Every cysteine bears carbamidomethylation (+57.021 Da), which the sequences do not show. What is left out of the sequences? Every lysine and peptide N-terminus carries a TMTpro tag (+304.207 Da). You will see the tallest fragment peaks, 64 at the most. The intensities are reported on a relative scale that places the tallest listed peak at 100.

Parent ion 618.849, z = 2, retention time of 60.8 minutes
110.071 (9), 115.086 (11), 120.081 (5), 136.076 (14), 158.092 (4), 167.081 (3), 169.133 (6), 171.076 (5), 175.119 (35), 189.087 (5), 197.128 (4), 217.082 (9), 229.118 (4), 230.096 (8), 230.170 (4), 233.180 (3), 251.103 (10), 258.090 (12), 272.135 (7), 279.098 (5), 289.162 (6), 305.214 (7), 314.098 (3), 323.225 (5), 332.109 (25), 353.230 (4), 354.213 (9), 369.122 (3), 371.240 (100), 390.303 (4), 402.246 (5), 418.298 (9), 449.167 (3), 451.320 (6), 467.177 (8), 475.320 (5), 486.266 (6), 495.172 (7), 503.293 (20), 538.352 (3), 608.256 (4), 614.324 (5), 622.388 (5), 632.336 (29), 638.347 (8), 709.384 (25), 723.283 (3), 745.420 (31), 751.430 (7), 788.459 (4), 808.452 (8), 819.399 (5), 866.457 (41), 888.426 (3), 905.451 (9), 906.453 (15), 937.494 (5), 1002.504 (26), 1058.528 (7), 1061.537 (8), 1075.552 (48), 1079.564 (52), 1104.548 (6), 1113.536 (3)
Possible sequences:
1. LGFEDPVR (high)
Modifications: only the fixed ones
Formula: C50[13C]7H90N12[15N]2O16
Matched intensity: 33%
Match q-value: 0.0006
Precursor neutral mass: 1235.683 Da
Peak identities:
175.119 y1
371.240 y3
486.266 y4
819.399 y7
418.298 b1
475.320 b2
622.388 b3
751.430 b4
866.457 b5
158.092 y1-NH3
353.230 y3-H2O
354.213 y3-NH3
390.303 a1
449.167 int. GFED
120.081 F immonium
305.214 cleaved tag

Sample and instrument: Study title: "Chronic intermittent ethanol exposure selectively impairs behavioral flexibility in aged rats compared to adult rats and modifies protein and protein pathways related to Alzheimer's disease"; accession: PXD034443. The origin of the sample is Rattus norvegicus. Sample details: material: hippocampus; time: aged (70 weeks old at start); tmt mix: ethanol gavage and water gavage rats; fraction: 23. Enzymatic digestion was performed using trypsin. Analysis was carried out on Q Exactive HF.